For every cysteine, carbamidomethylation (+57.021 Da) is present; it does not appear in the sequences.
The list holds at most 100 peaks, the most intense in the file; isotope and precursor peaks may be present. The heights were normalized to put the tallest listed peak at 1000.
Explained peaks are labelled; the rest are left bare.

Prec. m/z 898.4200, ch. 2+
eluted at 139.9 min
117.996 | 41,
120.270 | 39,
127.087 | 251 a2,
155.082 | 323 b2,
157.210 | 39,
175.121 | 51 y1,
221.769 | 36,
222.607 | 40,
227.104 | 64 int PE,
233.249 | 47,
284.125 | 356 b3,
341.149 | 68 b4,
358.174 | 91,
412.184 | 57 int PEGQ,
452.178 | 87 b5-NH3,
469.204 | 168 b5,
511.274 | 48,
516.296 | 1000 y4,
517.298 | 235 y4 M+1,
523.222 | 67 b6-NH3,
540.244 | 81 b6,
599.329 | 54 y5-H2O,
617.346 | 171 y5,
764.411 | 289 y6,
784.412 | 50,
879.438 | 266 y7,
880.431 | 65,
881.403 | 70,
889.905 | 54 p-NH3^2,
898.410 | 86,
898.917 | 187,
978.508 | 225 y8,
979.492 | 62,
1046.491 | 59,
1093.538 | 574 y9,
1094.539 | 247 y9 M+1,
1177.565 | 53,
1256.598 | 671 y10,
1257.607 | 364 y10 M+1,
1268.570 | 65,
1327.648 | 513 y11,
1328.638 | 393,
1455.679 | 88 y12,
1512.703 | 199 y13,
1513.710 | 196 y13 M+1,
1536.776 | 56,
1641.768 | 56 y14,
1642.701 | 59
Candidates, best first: {"GPEGQAYDVDFTPPFR": "confident"}
PTMs: none; Calculated mass: 1794.8213 Da; Precursor mass error: +2.3 ppm; Bond coverage: 12 of 15; Protein: Lysine--tRNA ligase (KARS1, Q15046); Species: Homo sapiens; Precursor neutral mass: 1794.825 Da; Stretches of unproven order: G1-P2, P13-F15

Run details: The sample under study is from Homo sapiens. Sample details: material: cell line. Method used for fragmentation: HCD.